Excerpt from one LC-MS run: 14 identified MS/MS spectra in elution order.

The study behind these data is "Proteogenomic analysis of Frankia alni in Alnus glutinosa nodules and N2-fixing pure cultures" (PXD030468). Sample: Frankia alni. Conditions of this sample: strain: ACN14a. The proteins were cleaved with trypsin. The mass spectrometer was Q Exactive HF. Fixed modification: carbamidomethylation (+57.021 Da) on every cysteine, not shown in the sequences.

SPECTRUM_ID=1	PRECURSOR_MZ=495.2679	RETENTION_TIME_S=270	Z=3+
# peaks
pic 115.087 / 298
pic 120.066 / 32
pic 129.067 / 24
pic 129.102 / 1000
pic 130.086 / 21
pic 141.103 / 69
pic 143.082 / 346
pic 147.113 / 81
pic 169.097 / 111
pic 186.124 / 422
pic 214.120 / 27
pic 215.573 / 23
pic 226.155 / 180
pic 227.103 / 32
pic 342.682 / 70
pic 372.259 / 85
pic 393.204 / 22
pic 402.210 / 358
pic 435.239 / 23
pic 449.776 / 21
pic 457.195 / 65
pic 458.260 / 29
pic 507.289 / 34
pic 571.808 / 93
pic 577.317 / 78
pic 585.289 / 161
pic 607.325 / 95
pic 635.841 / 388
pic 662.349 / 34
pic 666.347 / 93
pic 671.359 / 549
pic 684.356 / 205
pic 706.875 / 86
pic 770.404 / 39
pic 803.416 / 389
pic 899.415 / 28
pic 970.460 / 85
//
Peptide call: AAAGAEDRPATTPKK (99%)
Elemental formula: C62H106N20O22 | Precursor error: +1.9 ppm | Intensity explained: 70% | From protein: Small ribosomal subunit protein bS16 (rpsP, Q0RDP2) | Protein positions: 111-125 | Residues whose order the peaks leave open: R8-T12, P13-K14
Marked peaks: 115.087 (a2); 129.067 (int. AG); 129.102 (y1-H2O); 130.086 (y1-NH3); 141.103 (int. PA-CO); 143.082 (b2); 147.113 (y1); 169.097 (int. PA); 186.124 (a3); 214.120 (b3); 226.155 (int. PK); 372.259 (y3); 449.776 (y8++); 507.289 (y9++); 571.808 (y10++); 607.325 (y11++); 635.841 (y12++); 662.349 (y13-H2O++); 671.359 (y13++); 706.875 (y14++)

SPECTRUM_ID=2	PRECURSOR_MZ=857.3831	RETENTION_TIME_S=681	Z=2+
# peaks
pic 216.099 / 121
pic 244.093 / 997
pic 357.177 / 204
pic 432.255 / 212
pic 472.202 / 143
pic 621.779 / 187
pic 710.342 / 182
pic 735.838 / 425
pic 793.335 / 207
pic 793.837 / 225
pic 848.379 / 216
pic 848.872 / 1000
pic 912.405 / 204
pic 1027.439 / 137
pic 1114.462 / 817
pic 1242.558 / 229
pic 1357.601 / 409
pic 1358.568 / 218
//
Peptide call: NEIDKSDSDYDREK (99%)
Elemental formula: C69H108N20O31 | Precursor error: +1.6 ppm | Intensity explained: 89% | Residues whose order the peaks leave open: N1-E2, S8-D9, Y10-D11, R12-K14
Marked peaks: 216.099 (a2); 244.093 (b2); 357.177 (b3); 432.255 (y3); 472.202 (b4); 621.779 (y10++); 710.342 (y5); 735.838 (y12++); 848.379 (parent-H2O++); 848.872 (parent-NH3++); 912.405 (y7); 1027.439 (y8); 1114.462 (y9); 1242.558 (y10); 1357.601 (y11)

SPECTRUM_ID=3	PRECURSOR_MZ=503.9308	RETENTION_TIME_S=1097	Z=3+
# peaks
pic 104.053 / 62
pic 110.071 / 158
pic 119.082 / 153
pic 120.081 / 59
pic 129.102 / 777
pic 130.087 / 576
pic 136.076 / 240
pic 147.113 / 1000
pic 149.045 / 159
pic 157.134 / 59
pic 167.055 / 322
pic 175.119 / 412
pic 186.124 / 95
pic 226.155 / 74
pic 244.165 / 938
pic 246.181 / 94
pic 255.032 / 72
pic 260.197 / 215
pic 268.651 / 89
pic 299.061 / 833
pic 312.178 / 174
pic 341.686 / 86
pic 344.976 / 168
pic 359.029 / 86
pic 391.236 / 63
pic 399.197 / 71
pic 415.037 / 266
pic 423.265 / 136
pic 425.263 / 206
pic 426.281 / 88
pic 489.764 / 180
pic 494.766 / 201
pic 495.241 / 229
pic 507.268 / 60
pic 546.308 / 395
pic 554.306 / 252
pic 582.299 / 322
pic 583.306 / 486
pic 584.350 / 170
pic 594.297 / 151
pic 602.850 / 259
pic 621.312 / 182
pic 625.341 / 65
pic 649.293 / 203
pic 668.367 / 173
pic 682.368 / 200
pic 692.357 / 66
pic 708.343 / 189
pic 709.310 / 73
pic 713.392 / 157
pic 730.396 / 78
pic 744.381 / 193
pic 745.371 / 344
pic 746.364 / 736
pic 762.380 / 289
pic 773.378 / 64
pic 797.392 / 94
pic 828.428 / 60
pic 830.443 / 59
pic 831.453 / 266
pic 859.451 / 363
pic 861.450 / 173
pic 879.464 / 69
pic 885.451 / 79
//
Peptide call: GRLVTGEDGAELHR (99%)
Elemental formula: C62H104N22O22 | Precursor error: +0.7 ppm | Intensity explained: 16% | From protein: MoaD-like protein (Molybdopterin (MPT) synthase, small subunit chlorate resistance) (FRAAL1499, Q0RQL9) | Protein positions: 44-57 | Residues whose order the peaks leave open: G1-V4, T5-G6
Marked peaks: 110.071 (imm H); 175.119 (y1); 268.651 (y4-H2O++); 312.178 (y2); 341.686 (y6++); 399.197 (y7++); 425.263 (y3); 426.281 (b4); 554.306 (y4); 584.350 (b6); 625.341 (y5); 682.368 (y6); 713.392 (b7); 797.392 (y7); 828.428 (b8); 885.451 (b9)

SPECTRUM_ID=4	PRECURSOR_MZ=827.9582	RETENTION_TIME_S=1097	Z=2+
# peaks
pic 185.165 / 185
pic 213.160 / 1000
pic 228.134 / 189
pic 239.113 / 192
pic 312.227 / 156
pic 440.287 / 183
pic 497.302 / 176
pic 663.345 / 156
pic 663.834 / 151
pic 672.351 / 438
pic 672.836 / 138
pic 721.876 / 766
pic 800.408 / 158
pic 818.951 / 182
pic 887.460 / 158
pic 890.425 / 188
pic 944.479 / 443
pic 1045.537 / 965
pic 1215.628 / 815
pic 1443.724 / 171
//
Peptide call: IVVQGITGSEGTKHTK (90%)
Elemental formula: C71H123N21O24 | Precursor error: -1.9 ppm | Intensity explained: 90% | From protein: Succinate--CoA ligase [ADP-forming] subunit alpha (sucD, Q0RRJ9) | Protein positions: 11-26 | Residues whose order the peaks leave open: I1-V2, S9-K16
Marked peaks: 185.165 (a2); 213.160 (b2); 228.134 (int. VQ); 239.113 (int. HT); 312.227 (b3); 440.287 (b4); 497.302 (b5); 663.345 (y13-H2O++); 663.834 (y13-NH3++); 672.351 (y13++); 721.876 (y14++); 818.951 (parent-H2O++); 887.460 (y8); 944.479 (y9); 1045.537 (y10); 1215.628 (y12)

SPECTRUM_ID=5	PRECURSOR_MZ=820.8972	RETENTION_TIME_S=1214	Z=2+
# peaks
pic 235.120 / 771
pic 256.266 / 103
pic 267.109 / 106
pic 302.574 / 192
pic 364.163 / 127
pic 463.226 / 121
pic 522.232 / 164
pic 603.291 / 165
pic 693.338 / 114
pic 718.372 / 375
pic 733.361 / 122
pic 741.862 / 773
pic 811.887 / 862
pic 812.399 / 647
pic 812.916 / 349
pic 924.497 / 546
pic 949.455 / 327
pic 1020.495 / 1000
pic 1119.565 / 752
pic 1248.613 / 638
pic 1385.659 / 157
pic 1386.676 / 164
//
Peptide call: GTPHEVATEESLNTR (90%)
Elemental formula: C67H109N21O27 | Precursor error: -0.2 ppm | Intensity explained: 72% | From protein: Beta-Isopropylmalate dehydrogenase (leuB, Q0RDJ4) | Protein positions: 134-148 | Residues whose order the peaks leave open: G1-T2, T8-R15
Marked peaks: 235.120 (int. PH); 267.109 (int. HE); 364.163 (int. PHE); 463.226 (int. PHEV); 522.232 (b5); 603.291 (b6-H2O); 693.338 (y12++); 733.361 (y13-NH3++); 741.862 (y13++); 811.887 (parent-H2O++); 949.455 (y8); 1020.495 (y9); 1119.565 (y10); 1248.613 (y11); 1385.659 (y12)

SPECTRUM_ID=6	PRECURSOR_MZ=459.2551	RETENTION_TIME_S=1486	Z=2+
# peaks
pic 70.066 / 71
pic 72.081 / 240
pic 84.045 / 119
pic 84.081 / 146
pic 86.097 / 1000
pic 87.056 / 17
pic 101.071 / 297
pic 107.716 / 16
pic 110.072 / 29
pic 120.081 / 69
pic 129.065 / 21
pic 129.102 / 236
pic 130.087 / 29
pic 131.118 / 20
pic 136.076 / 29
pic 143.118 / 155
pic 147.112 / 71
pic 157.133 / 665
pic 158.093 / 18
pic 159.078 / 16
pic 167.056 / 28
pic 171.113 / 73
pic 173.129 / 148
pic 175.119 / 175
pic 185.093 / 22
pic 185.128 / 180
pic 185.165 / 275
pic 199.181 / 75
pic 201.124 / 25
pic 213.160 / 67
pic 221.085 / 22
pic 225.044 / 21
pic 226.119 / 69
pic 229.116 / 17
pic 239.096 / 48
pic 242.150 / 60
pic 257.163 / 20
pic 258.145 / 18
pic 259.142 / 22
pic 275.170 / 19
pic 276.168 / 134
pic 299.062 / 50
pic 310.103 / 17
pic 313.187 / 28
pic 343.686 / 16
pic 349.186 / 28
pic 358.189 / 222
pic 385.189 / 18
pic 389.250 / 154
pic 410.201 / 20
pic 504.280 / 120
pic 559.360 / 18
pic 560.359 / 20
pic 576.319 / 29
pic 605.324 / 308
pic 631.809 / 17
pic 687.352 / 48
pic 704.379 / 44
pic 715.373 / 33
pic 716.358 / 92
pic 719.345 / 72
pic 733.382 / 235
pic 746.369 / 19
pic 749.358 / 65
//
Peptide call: ALQTDLTR (99%)
Elemental formula: C38H68N12O14 | Precursor error: -2.3 ppm | Intensity explained: 60% | From protein: BFN domain-containing protein (FRAAL2273, Q0RNG6) | Protein positions: 67-74 | Residues whose order the peaks leave open: A1-L2
Marked peaks: 84.045 (imm Q-NH3); 86.097 (imm L/I); 101.071 (imm Q); 157.133 (a2); 158.093 (y1-NH3); 175.119 (y1); 185.128 (b2); 201.124 (int. DL-CO); 229.116 (int. DL); 242.150 (int. LQ); 259.142 (y2-NH3); 276.168 (y2); 313.187 (b3); 358.189 (y6-H2O++); 389.250 (y3); 504.280 (y4); 605.324 (y5); 715.373 (y6-H2O); 716.358 (y6-NH3); 733.382 (y6)

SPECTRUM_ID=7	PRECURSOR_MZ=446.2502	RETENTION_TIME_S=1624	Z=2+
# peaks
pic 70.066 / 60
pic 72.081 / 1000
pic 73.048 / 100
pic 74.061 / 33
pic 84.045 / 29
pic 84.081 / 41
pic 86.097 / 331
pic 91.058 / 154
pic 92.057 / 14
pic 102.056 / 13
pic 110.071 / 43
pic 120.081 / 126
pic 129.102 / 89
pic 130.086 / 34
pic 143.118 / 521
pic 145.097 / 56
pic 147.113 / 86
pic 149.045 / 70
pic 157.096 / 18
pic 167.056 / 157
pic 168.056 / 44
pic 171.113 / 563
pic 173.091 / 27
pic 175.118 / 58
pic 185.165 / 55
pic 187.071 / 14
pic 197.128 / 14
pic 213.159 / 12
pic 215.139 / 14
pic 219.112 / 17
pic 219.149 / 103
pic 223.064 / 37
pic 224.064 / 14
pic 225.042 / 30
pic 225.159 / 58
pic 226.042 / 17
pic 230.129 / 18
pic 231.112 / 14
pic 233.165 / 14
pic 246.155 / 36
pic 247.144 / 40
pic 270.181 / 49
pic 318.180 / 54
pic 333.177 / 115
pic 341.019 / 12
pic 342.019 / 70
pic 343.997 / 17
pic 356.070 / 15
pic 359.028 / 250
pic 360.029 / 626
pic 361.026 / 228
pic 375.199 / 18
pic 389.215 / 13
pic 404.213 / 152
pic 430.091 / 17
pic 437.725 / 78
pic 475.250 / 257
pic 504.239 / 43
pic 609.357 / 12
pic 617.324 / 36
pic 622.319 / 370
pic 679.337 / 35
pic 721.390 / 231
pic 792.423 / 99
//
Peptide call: VAVFAAGEK (99%)
Elemental formula: C41H66N10O12 | Precursor error: -0.4 ppm | Intensity explained: 58% | From protein: Large ribosomal subunit protein uL1 (rplA, Q0RRT5) | Protein positions: 74-82 | Residues whose order the peaks leave open: G7-E8
Marked peaks: 72.081 (imm V); 84.045 (imm E-H2O); 84.081 (imm K-NH3); 102.056 (imm E); 120.081 (imm F); 129.102 (y1-H2O); 130.086 (y1-NH3); 143.118 (a2); 147.113 (y1); 171.113 (b2); 187.071 (int. GE); 219.112 (int. FA); 219.149 (int. VF-CO); 247.144 (int. VF); 270.181 (b3); 318.180 (int. AVF); 333.177 (y3); 389.215 (int. AVFA); 404.213 (y4); 475.250 (y5); 622.319 (y6); 721.390 (y7); 792.423 (y8)

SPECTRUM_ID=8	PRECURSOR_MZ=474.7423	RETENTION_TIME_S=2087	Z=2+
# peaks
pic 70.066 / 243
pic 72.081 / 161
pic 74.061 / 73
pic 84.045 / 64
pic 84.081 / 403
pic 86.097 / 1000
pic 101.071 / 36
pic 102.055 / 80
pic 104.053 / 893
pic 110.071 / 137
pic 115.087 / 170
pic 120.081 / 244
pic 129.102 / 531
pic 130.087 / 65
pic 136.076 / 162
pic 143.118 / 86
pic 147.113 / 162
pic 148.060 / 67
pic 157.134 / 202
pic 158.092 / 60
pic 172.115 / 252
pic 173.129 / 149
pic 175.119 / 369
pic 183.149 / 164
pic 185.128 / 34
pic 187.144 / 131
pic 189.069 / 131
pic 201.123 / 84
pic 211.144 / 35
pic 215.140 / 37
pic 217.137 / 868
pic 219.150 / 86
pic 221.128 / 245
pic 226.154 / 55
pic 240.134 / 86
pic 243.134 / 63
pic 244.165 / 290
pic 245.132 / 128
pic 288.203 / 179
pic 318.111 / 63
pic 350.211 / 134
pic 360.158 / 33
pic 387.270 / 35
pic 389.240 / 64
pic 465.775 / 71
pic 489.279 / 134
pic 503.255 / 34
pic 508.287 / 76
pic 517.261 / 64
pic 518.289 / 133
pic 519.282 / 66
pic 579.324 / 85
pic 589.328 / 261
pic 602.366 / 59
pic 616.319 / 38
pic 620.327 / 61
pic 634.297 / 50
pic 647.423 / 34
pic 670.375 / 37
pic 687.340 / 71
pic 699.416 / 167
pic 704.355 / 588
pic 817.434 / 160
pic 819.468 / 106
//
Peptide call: MLDATELR (90%)
Elemental formula: C39H69N11O14S | Precursor error: -4.8 ppm | Intensity explained: 46% | From protein: Enzyme putative FAD/NAD(P)-binding domain (FRAAL4528, Q0RH63) | Protein positions: 89-96 | Residues whose order the peaks leave open: T5-E6
Marked peaks: 74.061 (imm T); 84.045 (imm E-H2O); 86.097 (imm L/I); 102.055 (imm E); 104.053 (imm M); 158.092 (y1-NH3); 175.119 (y1); 215.140 (int. EL-CO); 217.137 (a2); 243.134 (int. EL); 245.132 (b2); 288.203 (y2); 360.158 (b3); 518.289 (y4); 589.328 (y5); 704.355 (y6); 817.434 (y7)

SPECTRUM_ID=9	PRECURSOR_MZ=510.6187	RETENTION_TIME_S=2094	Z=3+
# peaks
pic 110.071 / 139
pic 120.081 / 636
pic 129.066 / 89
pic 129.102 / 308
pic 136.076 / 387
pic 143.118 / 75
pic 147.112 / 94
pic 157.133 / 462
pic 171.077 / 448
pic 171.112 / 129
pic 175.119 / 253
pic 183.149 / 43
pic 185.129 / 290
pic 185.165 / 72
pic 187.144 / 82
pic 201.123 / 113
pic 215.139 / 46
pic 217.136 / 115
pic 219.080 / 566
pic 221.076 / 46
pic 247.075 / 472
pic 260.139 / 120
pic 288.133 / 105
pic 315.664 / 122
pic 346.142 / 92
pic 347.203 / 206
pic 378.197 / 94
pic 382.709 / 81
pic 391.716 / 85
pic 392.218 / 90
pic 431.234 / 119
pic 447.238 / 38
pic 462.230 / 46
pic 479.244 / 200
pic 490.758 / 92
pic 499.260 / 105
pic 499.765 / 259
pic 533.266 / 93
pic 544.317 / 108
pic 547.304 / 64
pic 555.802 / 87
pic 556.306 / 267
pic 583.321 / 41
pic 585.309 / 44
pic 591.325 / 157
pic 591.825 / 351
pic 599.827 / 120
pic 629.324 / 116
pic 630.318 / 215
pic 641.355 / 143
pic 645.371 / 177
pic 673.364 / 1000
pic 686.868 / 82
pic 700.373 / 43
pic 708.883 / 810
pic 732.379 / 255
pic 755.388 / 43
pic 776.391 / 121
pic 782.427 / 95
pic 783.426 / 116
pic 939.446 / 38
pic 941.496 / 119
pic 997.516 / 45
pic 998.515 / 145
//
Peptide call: IAFTRPLTPADTAR (99%)
Elemental formula: C68H112N20O20 | Precursor error: -1.2 ppm | Intensity explained: 40% | From protein: N-acetyltransferase domain-containing protein (FRAAL3741, Q0RJC8) | Protein positions: 158-171 | Residues whose order the peaks leave open: T4-R5, P6-T8, T12-A13
Marked peaks: 120.081 (imm F); 157.133 (a2); 175.119 (y1); 185.129 (b2); 315.664 (y6++); 347.203 (y3); 462.230 (y4); 533.266 (y5); 583.321 (b11-H2O++); 591.325 (y11-NH3++); 599.827 (y11++); 630.318 (y6); 673.364 (y12++); 700.373 (y13-NH3++); 708.883 (y13++); 941.496 (y9)

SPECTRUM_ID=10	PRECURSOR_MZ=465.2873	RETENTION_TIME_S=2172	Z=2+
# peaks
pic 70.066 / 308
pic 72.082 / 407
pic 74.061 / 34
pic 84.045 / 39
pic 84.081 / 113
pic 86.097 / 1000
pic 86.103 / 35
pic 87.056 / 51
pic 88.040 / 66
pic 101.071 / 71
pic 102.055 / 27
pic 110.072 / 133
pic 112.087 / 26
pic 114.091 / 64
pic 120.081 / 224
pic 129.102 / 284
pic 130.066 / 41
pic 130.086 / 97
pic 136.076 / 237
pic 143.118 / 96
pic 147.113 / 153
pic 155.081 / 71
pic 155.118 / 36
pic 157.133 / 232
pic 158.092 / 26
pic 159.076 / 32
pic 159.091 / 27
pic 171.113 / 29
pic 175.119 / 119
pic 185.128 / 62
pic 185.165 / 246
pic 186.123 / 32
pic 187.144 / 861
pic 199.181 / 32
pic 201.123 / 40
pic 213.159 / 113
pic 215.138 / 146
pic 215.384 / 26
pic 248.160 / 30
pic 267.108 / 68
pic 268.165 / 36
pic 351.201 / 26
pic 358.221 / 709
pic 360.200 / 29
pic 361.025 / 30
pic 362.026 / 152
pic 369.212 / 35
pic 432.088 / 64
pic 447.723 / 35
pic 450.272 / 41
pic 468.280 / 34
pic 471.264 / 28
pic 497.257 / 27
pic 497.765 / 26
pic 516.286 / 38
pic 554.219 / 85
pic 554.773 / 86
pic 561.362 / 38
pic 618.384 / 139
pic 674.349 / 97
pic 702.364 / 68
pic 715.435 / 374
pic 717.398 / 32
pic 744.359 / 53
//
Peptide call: TLPGLTVTK (95%)
Elemental formula: C42H76N10O13 | Precursor error: +0.8 ppm | Intensity explained: 63% | From protein: Zn-dependent hydrolase (FRAAL4596, Q0RGZ7) | Protein positions: 32-40 | Residues whose order the peaks leave open: T1-L2, L5-V7
Marked peaks: 70.066 (imm P); 72.082 (imm V); 74.061 (a1); 84.081 (imm K-NH3); 86.097 (imm L/I); 129.102 (y1-H2O); 130.086 (y1-NH3); 143.118 (int. GL-CO); 147.113 (y1); 155.081 (int. PG); 171.113 (int. GL); 187.144 (a2); 201.123 (int. TV); 215.138 (b2); 248.160 (y2); 268.165 (int. LPG); 351.201 (b4-H2O); 358.221 (y7++); 369.212 (b4); 468.280 (int. PGLTV); 561.362 (y5); 618.384 (y6); 715.435 (y7)

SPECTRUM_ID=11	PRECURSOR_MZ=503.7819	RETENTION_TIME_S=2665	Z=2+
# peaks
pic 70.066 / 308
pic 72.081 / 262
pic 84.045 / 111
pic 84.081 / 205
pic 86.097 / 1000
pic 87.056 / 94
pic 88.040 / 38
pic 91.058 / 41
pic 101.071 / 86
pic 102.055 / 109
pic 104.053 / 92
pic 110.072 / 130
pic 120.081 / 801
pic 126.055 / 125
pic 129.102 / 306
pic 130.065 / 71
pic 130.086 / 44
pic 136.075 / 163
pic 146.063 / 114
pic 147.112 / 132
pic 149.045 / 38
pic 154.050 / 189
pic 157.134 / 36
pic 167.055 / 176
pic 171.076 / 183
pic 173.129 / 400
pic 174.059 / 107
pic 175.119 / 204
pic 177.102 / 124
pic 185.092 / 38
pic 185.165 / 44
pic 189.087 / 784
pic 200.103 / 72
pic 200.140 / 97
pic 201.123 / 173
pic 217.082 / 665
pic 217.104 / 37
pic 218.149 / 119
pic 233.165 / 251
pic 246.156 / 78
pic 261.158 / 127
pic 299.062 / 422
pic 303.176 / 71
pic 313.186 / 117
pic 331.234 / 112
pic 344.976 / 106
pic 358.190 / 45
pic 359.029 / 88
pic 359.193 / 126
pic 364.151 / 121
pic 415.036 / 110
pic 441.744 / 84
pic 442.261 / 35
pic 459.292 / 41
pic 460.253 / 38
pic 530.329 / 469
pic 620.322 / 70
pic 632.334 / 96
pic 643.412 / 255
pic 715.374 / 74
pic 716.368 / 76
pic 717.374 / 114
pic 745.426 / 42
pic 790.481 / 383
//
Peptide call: SEFLAQLAK (99%)
Elemental formula: C46H75N11O14 | Precursor error: -0.2 ppm | Intensity explained: 59% | From protein: Small ribosomal subunit protein bS1 (rpsA, Q0RPU6) | Protein positions: 238-246 | Residues whose order the peaks leave open: S1-E2
Marked peaks: 84.045 (imm E-H2O); 84.081 (imm K-NH3); 86.097 (imm L/I); 101.071 (imm Q); 102.055 (imm E); 120.081 (imm F); 129.102 (y1-H2O); 130.086 (y1-NH3); 147.112 (y1); 189.087 (a2); 200.103 (int. AQ); 200.140 (y2-H2O); 201.123 (y2-NH3); 217.082 (b2); 218.149 (y2); 233.165 (int. FL-CO); 261.158 (int. FL); 313.186 (int. LAQ); 331.234 (y3); 364.151 (b3); 442.261 (y4-NH3); 459.292 (y4); 460.253 (int. FLAQ); 530.329 (y5); 643.412 (y6); 790.481 (y7)

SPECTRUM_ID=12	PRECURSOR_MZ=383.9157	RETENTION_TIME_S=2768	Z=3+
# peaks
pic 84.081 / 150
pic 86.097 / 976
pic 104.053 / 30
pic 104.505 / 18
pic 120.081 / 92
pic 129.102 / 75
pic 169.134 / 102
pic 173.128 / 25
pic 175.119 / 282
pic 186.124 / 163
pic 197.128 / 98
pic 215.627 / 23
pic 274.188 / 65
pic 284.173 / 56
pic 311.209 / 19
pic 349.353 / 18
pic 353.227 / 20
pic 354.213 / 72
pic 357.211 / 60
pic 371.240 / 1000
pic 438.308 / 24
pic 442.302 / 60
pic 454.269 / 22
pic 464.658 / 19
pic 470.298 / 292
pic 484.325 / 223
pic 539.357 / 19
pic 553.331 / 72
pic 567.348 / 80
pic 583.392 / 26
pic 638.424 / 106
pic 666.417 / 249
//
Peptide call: KLDIPVIPVR (99%)
Elemental formula: C54H96N14O13 | Precursor error: -2.5 ppm | Intensity explained: 89% | From protein: Nitrogenase protein alpha chain (nifD, Q0RAV5) | Protein positions: 175-184 | Residues whose order the peaks leave open: K1-D3
Marked peaks: 84.081 (imm K-NH3); 86.097 (imm L/I); 169.134 (int. PV-CO); 175.119 (y1); 186.124 (y3++); 197.128 (int. PV); 274.188 (y2); 353.227 (y3-H2O); 354.213 (y3-NH3); 357.211 (b3); 371.240 (y3); 442.302 (a4); 470.298 (b4); 484.325 (y4); 539.357 (a5); 567.348 (b5); 583.392 (y5); 638.424 (a6); 666.417 (b6)

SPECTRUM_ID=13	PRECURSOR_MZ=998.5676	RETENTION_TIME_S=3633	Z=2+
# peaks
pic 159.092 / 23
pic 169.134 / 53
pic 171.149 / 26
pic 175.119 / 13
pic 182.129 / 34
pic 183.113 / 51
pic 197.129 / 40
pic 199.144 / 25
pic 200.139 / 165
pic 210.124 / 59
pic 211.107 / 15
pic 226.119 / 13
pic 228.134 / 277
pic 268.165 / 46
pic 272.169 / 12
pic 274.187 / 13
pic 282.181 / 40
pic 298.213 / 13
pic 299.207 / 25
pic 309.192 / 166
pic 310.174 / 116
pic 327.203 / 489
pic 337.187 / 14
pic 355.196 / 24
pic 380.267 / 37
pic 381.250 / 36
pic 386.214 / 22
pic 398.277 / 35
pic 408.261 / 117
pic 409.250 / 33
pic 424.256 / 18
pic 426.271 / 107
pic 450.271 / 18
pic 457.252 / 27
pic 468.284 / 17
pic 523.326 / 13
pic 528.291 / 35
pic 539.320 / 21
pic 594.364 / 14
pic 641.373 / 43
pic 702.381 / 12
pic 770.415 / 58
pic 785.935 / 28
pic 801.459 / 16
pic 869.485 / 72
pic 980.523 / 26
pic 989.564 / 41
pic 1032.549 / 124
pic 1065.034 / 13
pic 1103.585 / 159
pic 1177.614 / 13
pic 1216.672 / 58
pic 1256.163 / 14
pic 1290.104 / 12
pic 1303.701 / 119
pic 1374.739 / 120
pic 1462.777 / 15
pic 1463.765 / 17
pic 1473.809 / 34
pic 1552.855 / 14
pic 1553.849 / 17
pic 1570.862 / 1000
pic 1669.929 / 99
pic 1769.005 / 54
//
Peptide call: QVVVPVASLAYVEIAAGGPR (99%)
Elemental formula: C91H150N24O26 | Precursor error: +2.7 ppm | Intensity explained: 89% | From protein: ATP-binding protein (Partial) (FRAAL6056, Q0RCZ4) | Protein positions: 43-62 | Residues whose order the peaks leave open: Q1-V2
Marked peaks: 169.134 (int. VP-CO); 171.149 (int. VV-CO); 175.119 (y1); 197.129 (int. VP); 199.144 (int. VV); 200.139 (a2); 210.124 (b2-H2O); 211.107 (b2-NH3); 228.134 (b2); 268.165 (int. PVA); 272.169 (y2); 298.213 (int. VVV); 299.207 (a3); 309.192 (b3-H2O); 310.174 (b3-NH3); 327.203 (b3); 355.196 (int. PVAS); 386.214 (y4); 398.277 (a4); 408.261 (b4-H2O); 426.271 (b4); 457.252 (y5); 468.284 (int. PVASL); 523.326 (b5); 528.291 (y6); 539.320 (int. PVASLA); 641.373 (y7); 770.415 (y8); 785.935 (y16++); 869.485 (y9); 989.564 (parent-H2O++); 1032.549 (y10); 1103.585 (y11); 1216.672 (y12); 1303.701 (y13); 1374.739 (y14); 1473.809 (y15); 1552.855 (y16-H2O); 1553.849 (y16-H2O M+1); 1570.862 (y16); 1669.929 (y17); 1769.005 (y18)

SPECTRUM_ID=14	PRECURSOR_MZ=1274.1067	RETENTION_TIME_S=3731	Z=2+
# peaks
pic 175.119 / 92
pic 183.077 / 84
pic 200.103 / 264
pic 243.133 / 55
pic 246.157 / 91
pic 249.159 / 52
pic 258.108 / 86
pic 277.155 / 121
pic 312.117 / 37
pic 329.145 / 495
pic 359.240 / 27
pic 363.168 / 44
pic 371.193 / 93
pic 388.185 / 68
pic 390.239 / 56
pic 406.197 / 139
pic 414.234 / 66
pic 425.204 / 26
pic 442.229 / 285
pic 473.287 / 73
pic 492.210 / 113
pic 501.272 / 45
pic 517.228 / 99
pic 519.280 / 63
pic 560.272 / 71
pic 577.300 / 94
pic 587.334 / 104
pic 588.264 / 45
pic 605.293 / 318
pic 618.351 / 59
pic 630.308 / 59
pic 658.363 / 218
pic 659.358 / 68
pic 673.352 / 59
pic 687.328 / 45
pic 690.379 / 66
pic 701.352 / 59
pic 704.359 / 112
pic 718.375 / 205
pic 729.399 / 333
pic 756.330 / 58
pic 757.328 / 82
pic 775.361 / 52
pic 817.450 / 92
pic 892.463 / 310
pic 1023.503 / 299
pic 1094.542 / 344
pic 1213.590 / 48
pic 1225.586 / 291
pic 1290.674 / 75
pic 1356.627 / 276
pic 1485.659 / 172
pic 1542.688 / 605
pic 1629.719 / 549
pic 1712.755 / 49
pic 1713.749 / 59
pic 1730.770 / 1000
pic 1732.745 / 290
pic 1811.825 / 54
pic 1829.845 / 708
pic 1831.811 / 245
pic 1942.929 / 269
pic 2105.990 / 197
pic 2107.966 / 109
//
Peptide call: AQEIYIVTSGEMMAMYAANNIAR (99%)
Elemental formula: C109H175N29O35S3 | Precursor error: +0.8 ppm | Intensity explained: 84% | From protein: Nitrogenase iron protein (nifH, Q0RAV4) | Protein positions: 186-208 | Residues whose order the peaks leave open: A1-Q2
Marked peaks: 175.119 (y1); 183.077 (b2-NH3); 200.103 (b2); 243.133 (int. EI); 246.157 (y2); 249.159 (int. IY-CO); 258.108 (int. QE); 277.155 (int. IY); 312.117 (b3-NH3); 329.145 (b3); 359.240 (y3); 371.193 (int. QEI); 388.185 (int. EIY-H2O); 390.239 (int. IYI); 406.197 (int. EIY); 414.234 (a4); 425.204 (b4-NH3); 442.229 (b4); 473.287 (y4); 519.280 (int. EIYI); 577.300 (a5); 587.334 (y5); 588.264 (b5-NH3); 605.293 (b5); 658.363 (y6); 690.379 (a6); 701.352 (b6-NH3); 718.375 (b6); 729.399 (y7); 817.450 (b7); 892.463 (y8); 1023.503 (y9); 1094.542 (y10); 1225.586 (y11); 1356.627 (y12); 1485.659 (y13); 1542.688 (y14); 1629.719 (y15); 1712.755 (y16-H2O); 1713.749 (y16-NH3); 1730.770 (y16); 1811.825 (y17-H2O); 1829.845 (y17); 1942.929 (y18); 2105.990 (y19)